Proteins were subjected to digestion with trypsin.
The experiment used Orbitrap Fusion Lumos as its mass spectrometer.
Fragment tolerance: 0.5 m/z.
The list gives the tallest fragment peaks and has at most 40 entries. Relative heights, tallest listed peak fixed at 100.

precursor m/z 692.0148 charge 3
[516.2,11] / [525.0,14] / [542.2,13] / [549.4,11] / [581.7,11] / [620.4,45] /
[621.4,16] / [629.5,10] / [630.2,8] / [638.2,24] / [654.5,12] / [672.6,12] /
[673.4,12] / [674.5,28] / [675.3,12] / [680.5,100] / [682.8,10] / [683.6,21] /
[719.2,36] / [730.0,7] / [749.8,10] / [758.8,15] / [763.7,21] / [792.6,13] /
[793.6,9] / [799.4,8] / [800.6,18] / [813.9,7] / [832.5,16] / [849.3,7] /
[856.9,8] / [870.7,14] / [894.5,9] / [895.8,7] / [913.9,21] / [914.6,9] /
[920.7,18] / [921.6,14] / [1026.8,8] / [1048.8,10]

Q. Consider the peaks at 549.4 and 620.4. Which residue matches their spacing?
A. A residue mass of 71.0, that of alanine (A), matches the observed gap of 71.0.

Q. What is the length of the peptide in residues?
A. 19 residues in total.

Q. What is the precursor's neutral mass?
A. Neutral mass = 3 × (m/z − 1.00728) = 2073.023 Da.

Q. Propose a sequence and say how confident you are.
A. ETEAQLQLLQQTAADAESK
Estimated confidence: firm, 99%

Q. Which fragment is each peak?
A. 549.4 -> y5 | 620.4 -> y6 | 792.6 -> y8 | 920.7 -> y9 | 1048.8 -> y10 | 525.0 -> y10^2 | 581.7 -> y11^2 | 638.2 -> y12^2 | 758.8 -> y14^2 | 672.6 -> b6 | 800.6 -> b7 | 1026.8 -> b9 | 763.7 -> b14^2 | 856.9 -> b16^2 | 673.4 -> y7-H2O | 674.5 -> y7-NH3 | 849.3 -> y16-H2O^2 | 654.5 -> b6-H2O | 683.6 -> b12-H2O^2 | 719.2 -> b13-H2O^2 | 621.4 -> y6 13C | 793.6 -> y8 13C

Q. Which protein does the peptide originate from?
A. Uncharacterized protein (SELMODRAFT_425597, D8STM0), residues 378 to 396.

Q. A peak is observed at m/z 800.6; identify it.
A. The ion b7 accounts for m/z 800.6: the first 7 residues (ETEAQLQ), charge 1+.

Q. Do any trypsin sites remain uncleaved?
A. The peptide contains none.